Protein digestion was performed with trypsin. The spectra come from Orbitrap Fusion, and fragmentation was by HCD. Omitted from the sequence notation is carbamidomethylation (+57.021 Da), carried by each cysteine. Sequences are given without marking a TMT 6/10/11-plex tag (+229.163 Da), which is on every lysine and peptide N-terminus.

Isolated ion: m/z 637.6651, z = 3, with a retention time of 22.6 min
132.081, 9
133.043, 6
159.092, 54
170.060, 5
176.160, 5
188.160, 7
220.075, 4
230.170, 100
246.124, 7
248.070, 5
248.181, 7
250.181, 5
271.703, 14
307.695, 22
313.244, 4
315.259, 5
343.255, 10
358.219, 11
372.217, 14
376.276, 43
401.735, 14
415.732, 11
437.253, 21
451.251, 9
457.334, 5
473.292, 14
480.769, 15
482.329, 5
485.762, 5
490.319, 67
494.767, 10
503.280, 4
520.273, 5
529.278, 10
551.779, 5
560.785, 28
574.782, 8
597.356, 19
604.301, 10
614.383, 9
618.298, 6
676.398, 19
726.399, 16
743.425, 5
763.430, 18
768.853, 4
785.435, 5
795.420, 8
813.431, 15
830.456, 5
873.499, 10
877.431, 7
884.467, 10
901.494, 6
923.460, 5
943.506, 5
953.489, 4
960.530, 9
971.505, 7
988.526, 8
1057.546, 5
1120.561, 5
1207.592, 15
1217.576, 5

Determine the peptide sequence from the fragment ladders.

Charge 3+ and m/z 637.6651 put the neutral mass of the precursor at 1909.973 Da.

The y ladder begins at 19.018 (water plus a proton) and is read from the C-terminus:
y1 376.276: +357.258 = K(+229.16)
y2 490.319: +114.043 = N
y3 676.398: +186.079 = W
y4 763.430: +87.032 = S
y5 923.460: +160.030 = C(+57.02)
What is left from the last y ion to MH+: 987.52 = an unread stretch

b fragments, read from the N-terminus, starting with one proton (1.007):
b1 343.255: +342.248 = L/I with the terminal +229.16
b3 614.383: +271.128 = tentatively D + R, order unknown
b4 743.425: +129.042 = E
b5 830.456: +87.031 = S
b6 901.494: +71.038 = A
b7 988.526: +87.032 = S

Reading, N- to C-terminus: L[271.128 Da]ESASCSWNK (unresolved stretches are given as masses). Each L may be isoleucine.

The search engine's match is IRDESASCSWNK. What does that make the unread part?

271.128: RD, 271.128 by calculation
Its calculated mass is 1909.972 Da, and the precursor gives 1909.973.

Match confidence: high
Fragment assignments: 133.043 -> imm(C(cam)), 159.092 -> imm(W), 220.075 -> int SC-CO, 230.170 -> cleaved tag, 248.070 -> int SC, 250.181 -> b(2)++, 307.695 -> b(3)++, 315.259 -> a(1), 343.255 -> b(1), 372.217 -> b(4)++, 376.276 -> y(1), 415.732 -> b(5)++, 451.251 -> b(6)++, 473.292 -> y(2)-NH3, 482.329 -> b(2)-NH3, 485.762 -> b(7)-H2O++, 490.319 -> y(2), 494.767 -> b(7)++, 574.782 -> b(8)++, 597.356 -> b(3)-NH3, 614.383 -> b(3), 618.298 -> b(9)++, 676.398 -> y(3), 726.399 -> b(4)-NH3, 743.425 -> b(4), 763.430 -> y(4), 813.431 -> b(5)-NH3, 830.456 -> b(5), 873.499 -> a(6), 884.467 -> b(6)-NH3, 901.494 -> b(6), 923.460 -> y(5), 960.530 -> a(7), 971.505 -> b(7)-NH3, 988.526 -> b(7), 1217.576 -> b(9)-H2O